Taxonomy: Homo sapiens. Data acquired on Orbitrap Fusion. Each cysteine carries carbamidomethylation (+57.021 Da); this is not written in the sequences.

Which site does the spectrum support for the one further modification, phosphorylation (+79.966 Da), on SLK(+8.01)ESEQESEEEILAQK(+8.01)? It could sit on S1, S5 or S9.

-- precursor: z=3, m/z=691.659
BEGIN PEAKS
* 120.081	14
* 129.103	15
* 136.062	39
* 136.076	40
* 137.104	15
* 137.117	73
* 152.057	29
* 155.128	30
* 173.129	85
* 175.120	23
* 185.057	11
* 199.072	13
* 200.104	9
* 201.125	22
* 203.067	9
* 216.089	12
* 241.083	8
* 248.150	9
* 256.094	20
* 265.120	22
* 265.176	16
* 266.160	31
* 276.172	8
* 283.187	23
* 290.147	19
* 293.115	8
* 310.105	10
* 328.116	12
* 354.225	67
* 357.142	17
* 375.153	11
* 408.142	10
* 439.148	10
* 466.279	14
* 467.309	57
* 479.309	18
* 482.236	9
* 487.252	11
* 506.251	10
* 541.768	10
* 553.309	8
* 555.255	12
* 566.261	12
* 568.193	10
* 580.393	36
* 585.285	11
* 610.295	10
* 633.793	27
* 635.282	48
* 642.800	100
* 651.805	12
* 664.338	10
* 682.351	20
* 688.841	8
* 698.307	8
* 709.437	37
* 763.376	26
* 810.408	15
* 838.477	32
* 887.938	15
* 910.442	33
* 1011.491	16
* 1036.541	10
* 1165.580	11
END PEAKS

b5 at 553.309, b6 at 682.351 and b7 at 810.408 can be matched with the modification on S9, but not with it on S5. Checked against b2 at 201.125, b6 at 682.351 and b7 at 810.408: S9 fits, no fit for S1. The answer is S9, corresponding to SLK(+8.01)ESEQES(+79.97)EEEILAQK(+8.01).

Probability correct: 0.99
Annotated peaks: 155.128 -> y1, 283.187 -> y2, 354.225 -> y3, 467.309 -> y4, 580.393 -> y5, 709.437 -> y6, 838.477 -> y7, 201.125 -> b2, 466.279 -> b4, 553.309 -> b5, 682.351 -> b6, 810.408 -> b7, 137.117 -> y1-H2O, 265.176 -> y2-H2O, 266.160 -> y2-NH3, 1036.541 -> y9-H3PO4, 1165.580 -> y10-H3PO4, 887.938 -> y15-H3PO4^2+, 664.338 -> b6-H2O, 698.307 -> b12-H3PO4^2+, 173.129 -> a2, 482.236 -> int(K(+8.01)ESE)